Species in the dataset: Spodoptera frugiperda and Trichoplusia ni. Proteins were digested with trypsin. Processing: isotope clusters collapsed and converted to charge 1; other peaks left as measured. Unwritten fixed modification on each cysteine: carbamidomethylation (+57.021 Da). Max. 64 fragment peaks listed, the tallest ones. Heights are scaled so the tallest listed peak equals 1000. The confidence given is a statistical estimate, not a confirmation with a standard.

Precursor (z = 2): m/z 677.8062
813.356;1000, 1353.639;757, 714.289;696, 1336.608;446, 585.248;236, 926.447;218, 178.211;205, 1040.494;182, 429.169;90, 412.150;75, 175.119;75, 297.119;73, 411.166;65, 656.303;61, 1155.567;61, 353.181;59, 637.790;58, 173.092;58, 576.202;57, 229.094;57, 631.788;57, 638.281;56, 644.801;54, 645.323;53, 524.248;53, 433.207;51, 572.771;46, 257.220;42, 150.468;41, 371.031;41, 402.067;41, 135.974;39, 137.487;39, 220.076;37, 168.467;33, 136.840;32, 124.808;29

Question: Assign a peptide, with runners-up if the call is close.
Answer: EANNLVESCYR
Certainty: 0.99
Could also be: none

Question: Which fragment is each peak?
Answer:
813.356  y6
714.289  y5
585.248  y4
926.447  y7
1040.494  y8
429.169  b4
412.150  b4-17
175.119  y1
297.119  b3-18
411.166  b4-18
173.092  a2
229.094  int NN
524.248  b5-18

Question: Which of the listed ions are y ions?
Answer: y1, y4, y5, y6, y7 and y8.